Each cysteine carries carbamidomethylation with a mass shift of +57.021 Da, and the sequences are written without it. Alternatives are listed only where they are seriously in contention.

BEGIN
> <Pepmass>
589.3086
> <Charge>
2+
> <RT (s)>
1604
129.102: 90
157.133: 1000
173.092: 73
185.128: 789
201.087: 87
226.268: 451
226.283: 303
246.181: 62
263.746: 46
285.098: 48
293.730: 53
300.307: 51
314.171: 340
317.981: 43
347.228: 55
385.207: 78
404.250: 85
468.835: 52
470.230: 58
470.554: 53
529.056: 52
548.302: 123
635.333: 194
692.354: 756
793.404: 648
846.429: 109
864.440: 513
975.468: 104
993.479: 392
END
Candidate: ALEAEFAADLK 90%
Elemental formula: C53H84N12O18
Monoisotopic mass: 1176.6027 Da
Matched intensity: 63%
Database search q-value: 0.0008
Protein match: Dynein regulatory complex subunit 2 (DRC2, A8JB22)
Residues: 143-153
Explained peaks: 129.102 y1-H2O, 157.133 a2, 173.092 internal EA-CO, 185.128 b2, 201.087 internal EA, 314.171 b3, 385.207 b4, 793.404 y7, 846.429 y8-H2O, 864.440 y8, 975.468 y9-H2O, 993.479 y9

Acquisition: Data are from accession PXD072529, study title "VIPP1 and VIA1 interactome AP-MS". The study covers Synechocystis sp. PCC 6803 and Chlamydomonas reinhardtii. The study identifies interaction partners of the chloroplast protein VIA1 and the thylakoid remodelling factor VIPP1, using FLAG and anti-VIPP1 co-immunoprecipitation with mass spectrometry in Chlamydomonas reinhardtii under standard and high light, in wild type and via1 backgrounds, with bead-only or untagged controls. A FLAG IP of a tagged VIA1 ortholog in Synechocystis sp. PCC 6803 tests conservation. Sample conditions: extract: co-immunoprecipitation eluate, in-gel trypsin digest. The digest was prepared with trypsin. The technique used to fragment the peptides was HCD.